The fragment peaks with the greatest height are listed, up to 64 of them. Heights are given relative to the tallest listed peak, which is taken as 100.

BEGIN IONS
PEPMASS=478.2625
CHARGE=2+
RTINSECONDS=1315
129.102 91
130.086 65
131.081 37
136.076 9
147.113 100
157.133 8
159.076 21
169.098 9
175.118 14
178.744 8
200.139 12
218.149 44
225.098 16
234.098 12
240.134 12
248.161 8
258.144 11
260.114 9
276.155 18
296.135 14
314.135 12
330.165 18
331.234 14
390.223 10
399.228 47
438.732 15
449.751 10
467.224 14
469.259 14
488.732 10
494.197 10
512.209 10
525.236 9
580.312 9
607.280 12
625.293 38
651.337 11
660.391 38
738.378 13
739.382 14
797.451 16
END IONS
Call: GTHSELLAK - 99%
Molecular formula: C41H70N12O14
Calculated monoisotopic mass: 954.5134 Da
Cleavages seen: 7 of 8
Neutral mass: 954.510 Da
Order not fixed by the main ion series: S4-E5
Peak annotations: y1 (147.113); y2 (218.149); y3 (331.234); y6 (660.391); y7 (797.451); y7^2+ (399.228); y8^2+ (449.751); b2 (159.076); b3 (296.135); b5 (512.209); b6 (625.293); b7 (738.378); y1-18 (129.102); y1-17 (130.086); y2-18 (200.139); y7-18^2+ (390.223); b5-18 (494.197); b6-18 (607.280); a2 (131.081); prec-18^2+ (469.259); internal-HS (225.098); internal-SEL (330.165); internal-HSEL (467.224)

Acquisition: The sample was sourced from Marchantia polymorpha. The enzyme used for digestion was trypsin. Fragment spectra were generated by HCD and measured on Orbitrap Exploris 480.